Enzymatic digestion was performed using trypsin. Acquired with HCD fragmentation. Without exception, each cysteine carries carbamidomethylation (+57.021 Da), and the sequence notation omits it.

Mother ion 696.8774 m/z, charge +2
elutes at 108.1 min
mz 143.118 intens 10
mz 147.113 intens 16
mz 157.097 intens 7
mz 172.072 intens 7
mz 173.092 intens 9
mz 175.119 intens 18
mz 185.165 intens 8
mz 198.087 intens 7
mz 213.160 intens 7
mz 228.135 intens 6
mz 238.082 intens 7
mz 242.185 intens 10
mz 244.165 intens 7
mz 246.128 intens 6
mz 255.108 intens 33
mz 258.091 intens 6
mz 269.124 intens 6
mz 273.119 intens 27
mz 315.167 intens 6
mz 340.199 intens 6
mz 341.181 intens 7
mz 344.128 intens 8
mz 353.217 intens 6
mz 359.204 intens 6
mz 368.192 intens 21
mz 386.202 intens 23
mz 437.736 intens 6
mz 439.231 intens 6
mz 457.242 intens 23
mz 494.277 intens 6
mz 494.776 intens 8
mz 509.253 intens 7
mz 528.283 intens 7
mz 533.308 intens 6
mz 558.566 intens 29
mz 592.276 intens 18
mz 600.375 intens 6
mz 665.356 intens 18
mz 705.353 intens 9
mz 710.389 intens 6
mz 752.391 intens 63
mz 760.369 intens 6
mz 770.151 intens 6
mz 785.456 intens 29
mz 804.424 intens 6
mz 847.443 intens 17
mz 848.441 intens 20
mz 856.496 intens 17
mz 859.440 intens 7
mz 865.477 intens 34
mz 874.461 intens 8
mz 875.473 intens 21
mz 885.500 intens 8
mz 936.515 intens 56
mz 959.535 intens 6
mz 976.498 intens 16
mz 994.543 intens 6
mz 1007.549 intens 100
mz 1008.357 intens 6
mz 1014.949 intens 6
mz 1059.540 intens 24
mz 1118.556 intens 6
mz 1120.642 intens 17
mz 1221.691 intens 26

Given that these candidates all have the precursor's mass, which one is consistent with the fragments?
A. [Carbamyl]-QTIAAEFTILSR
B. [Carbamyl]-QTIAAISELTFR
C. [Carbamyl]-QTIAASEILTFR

B fits best. Matching the b and y ions to the spectrum gives 11 for A, 13 for B and 11 for C.

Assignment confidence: very high, 99%
Peak annotations:
172.072  b1
175.119  y1
255.108  b2-H2O
273.119  b2
368.192  b3-H2O
386.202  b3
439.231  b4-H2O
457.242  b4
528.283  b5
665.356  y5
710.389  b7-H2O
752.391  y6
848.441  y7-NH3
865.477  y7
936.515  y8
1007.549  y9
1120.642  y10
1221.691  y11